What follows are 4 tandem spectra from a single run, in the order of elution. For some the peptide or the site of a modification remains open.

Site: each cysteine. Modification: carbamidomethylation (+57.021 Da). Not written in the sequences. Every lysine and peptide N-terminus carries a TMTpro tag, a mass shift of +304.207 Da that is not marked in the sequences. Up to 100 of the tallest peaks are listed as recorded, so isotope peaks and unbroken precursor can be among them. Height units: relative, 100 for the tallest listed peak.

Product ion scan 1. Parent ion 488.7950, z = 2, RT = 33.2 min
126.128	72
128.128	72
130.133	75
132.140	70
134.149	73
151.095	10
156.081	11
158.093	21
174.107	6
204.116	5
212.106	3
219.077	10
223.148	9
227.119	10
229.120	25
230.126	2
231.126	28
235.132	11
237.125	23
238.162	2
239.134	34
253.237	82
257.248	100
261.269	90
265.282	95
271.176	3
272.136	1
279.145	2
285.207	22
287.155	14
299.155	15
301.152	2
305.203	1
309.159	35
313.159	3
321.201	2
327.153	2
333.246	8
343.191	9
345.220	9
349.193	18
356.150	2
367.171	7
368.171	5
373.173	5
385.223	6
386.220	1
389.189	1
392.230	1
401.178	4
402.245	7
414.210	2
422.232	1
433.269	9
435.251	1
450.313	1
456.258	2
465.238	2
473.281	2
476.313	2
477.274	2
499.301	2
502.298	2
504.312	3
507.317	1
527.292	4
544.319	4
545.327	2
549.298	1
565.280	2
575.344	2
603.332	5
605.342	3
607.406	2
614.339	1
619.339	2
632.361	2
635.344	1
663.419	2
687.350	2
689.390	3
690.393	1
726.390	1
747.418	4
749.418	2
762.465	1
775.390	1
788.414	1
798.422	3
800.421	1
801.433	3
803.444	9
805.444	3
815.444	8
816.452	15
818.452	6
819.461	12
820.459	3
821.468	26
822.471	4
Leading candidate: QAAGGLR
Conf.: 0.90
Calculated monoisotopic mass: 975.5786 Da; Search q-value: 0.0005; Residues whose order the peaks leave open: L6-R7
Identified fragments: y3 345.220, y4 402.245, y5 473.281, y6 544.319, b1 433.269, b2 504.312, b3 575.344, b4 632.361, b5 689.390, y1-17 158.093, y2-17 271.176, y4-17 385.223, y5-17 456.258, y6-17 527.292, a2 476.313, reporter 126.128, reporter 128.128, reporter 130.133, reporter 132.140, reporter 134.149, y6 isotope 545.327, b5 isotope 690.393

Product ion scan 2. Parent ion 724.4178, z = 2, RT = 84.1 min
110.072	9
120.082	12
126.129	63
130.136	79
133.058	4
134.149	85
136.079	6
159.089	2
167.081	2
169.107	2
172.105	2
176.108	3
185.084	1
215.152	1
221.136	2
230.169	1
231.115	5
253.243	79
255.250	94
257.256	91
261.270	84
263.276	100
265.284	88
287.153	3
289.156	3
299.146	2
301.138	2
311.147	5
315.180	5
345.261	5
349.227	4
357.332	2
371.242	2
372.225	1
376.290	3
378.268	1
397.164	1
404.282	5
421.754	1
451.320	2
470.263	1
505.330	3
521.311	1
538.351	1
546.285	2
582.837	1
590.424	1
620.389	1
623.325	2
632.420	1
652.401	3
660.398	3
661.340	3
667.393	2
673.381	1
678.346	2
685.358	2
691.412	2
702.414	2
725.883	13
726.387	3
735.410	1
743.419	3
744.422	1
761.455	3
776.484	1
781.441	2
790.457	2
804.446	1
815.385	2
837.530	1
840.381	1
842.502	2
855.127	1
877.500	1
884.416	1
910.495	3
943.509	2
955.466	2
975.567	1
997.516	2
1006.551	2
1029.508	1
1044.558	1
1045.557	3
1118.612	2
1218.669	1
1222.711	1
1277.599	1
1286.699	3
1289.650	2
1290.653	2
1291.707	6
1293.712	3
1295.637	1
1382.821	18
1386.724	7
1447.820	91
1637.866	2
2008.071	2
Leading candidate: VTFEESK
Conf.: 0.90
Calculated monoisotopic mass: 1446.8215 Da; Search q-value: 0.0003; Residues whose order the peaks leave open: none
Identified fragments: y1 451.320, y2 538.351, y3 667.393, y5 943.509, y6 1044.558, b1 404.282, b2 505.330, b3 652.401, b4 781.441, b5 910.495, b6 997.516, a1 376.290, parent 1447.820, immonium F 120.082, reporter 126.129, reporter 130.136, reporter 134.149

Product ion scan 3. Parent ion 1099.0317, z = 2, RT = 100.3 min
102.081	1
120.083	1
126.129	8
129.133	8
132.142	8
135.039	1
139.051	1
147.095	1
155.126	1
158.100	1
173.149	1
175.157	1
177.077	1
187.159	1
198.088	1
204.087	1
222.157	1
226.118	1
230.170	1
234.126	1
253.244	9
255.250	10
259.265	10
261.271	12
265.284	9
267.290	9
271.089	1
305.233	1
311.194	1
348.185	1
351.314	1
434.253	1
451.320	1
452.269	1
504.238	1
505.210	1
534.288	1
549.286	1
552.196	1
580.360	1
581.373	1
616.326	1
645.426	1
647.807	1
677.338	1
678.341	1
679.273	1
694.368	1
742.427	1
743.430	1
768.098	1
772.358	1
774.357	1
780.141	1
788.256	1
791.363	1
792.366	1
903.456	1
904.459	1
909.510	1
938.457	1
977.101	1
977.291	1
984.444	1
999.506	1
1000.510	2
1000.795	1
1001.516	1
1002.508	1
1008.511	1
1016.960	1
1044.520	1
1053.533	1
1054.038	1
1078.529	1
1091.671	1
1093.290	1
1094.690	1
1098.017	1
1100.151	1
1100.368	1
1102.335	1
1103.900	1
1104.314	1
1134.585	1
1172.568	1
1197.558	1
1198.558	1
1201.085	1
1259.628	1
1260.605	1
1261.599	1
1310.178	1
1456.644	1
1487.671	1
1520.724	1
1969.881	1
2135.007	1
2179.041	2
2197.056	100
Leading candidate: EDQNFCVPCYEK
Conf.: 0.60
Identified fragments: y1 451.320, y2 580.360, y4 903.456, y5 1000.510, y7 1259.628, y9 1520.724, b1 434.253, b2 549.286, b3 677.338, b5 938.457, b7 1197.558, b4-17 774.357, parent 2197.056, immonium F 120.083, reporter 126.129, reporter 129.133, reporter 132.142, b3 isotope 678.341, y4 isotope 904.459, y5 isotope 1001.516, b7 isotope 1198.558

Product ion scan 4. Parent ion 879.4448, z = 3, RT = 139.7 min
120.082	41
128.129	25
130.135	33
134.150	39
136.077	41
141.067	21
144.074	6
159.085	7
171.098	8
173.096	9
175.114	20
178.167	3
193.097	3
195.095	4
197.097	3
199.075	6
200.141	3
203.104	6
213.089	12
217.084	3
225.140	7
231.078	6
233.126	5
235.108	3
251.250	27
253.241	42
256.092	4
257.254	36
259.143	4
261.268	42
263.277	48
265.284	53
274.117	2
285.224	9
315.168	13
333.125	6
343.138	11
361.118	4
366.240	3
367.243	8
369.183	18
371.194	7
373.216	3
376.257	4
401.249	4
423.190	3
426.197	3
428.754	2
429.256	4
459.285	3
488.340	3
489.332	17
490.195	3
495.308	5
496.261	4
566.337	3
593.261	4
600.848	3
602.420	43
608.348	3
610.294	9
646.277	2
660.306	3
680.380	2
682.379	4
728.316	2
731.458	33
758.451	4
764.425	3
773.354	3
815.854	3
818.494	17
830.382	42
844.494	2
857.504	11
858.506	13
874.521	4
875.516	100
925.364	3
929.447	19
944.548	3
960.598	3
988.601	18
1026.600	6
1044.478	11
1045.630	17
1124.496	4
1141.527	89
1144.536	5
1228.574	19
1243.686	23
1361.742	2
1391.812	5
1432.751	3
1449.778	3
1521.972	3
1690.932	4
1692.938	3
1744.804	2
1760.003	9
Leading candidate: ALIESGLGTDFSPDVGYNGYTR
Conf.: 0.99
Calculated monoisotopic mass: 2635.3091 Da; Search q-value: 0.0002; Residues whose order the peaks leave open: T9-F11, G19-R22
Identified fragments: y4 496.261, y5 610.294, y6 773.354, y7 830.382, y8 929.447, y9 1044.478, y10 1141.527, y11 1228.574, b1 376.257, b2 489.332, b3 602.420, b4 731.458, b5 818.494, b6 875.516, b7 988.601, b8 1045.630, y2-17 259.143, y5-17 593.261, y10-17 1124.496, y15-18^2 815.854, y16-17 1744.804, b6-18 857.504, b10-18 1243.686, internal PD 213.089, internal ES 217.084, internal FS 235.108, internal SGLG 315.168, immonium F 120.082, immonium Y 136.077, reporter 128.129, reporter 130.135, reporter 134.150

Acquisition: The origin of the sample is Cricetulus griseus. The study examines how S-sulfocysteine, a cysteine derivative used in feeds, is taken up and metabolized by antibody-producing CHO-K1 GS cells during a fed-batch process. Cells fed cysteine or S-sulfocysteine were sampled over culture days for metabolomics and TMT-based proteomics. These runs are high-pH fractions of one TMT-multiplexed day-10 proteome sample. Recorded for this sample: run type: fraction series; strain: CHO-K1 GS; material: cells; extract: tryptic peptides, high pH reversed-phase fraction; fraction: fraction 2. Cleavage enzyme: trypsin. The peptides were measured on timsTOF Pro.